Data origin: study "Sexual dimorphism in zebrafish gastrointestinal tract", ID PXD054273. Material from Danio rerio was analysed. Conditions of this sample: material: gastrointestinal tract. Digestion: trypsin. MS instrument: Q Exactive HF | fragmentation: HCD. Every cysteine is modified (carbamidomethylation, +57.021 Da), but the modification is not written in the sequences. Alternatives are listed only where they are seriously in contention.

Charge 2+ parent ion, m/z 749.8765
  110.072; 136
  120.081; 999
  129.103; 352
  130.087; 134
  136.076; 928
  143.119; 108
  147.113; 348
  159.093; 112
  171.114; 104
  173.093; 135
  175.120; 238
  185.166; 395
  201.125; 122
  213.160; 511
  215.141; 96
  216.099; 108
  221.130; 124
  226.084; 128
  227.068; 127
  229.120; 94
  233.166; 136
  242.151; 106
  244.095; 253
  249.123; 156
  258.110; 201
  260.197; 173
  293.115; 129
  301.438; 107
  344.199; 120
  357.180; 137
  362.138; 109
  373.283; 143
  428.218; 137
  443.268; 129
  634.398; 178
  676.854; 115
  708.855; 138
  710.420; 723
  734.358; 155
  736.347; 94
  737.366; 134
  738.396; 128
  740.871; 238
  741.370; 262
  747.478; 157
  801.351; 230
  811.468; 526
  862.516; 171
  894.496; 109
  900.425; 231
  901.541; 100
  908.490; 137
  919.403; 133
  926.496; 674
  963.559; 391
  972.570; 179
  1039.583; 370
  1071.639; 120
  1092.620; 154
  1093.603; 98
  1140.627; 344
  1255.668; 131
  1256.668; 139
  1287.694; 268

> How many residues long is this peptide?
The peptide is 12 residues long.

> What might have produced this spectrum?
QDYETDINFLLK
Probability: 0.99

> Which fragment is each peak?
imm(F) (120.081); y1-H2O+ (129.103); y1-NH3+ (130.087); imm(Y) (136.076); y1+ (147.113); a2+ (216.099); b2-H2O+ (226.084); b2-NH3+ (227.068); b2+ (244.095); y2+ (260.197); y3+ (373.283); y5+ (634.398); y11-H2O++ (676.854); p-H2O++ (740.871); p-NH3++ (741.370); y6+ (747.478); y7+ (862.516); y8+ (963.559); y9+ (1092.620); y10+ (1255.668); y10+ isotope (1256.668)
Further peaks fit a co-eluting peptide: LVFTLDTPPVLER/2 at m/z 750.43, with y1+ (175.120); b2+ (213.160); y6+ (710.420); y7+ (811.468); y8+ (926.496); y9+ (1039.583)